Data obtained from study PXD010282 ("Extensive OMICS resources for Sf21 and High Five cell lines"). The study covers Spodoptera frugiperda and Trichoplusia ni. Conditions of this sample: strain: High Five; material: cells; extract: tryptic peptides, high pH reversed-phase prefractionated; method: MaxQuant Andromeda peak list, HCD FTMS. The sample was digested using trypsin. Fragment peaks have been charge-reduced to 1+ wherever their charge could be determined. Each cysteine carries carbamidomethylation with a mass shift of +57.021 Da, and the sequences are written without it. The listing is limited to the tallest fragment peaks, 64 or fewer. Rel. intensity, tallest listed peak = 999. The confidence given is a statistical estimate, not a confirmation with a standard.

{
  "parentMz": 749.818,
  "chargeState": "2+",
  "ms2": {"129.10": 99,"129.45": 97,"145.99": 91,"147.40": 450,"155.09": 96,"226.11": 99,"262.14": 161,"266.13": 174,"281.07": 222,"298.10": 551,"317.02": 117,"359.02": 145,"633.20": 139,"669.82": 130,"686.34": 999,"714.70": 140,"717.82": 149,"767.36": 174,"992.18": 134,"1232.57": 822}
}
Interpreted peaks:
298.10 → b2+
767.36 → y6+
262.14 → y2+
717.82 → parent-CH4SO++
633.20 → b5+
129.10 → y1-H2O+
ID: CHSTM(+15.99)VFKDDDK - highly likely
Modified residues: oxidation on M5
Formula: C61H95N17O23S2
Calculated monoisotopic mass: 1497.6228 Da
Precursor neutral mass: 1497.621 Da
Stretches of unproven order: C1-H2, S3-M5, F7-D10, D11-K12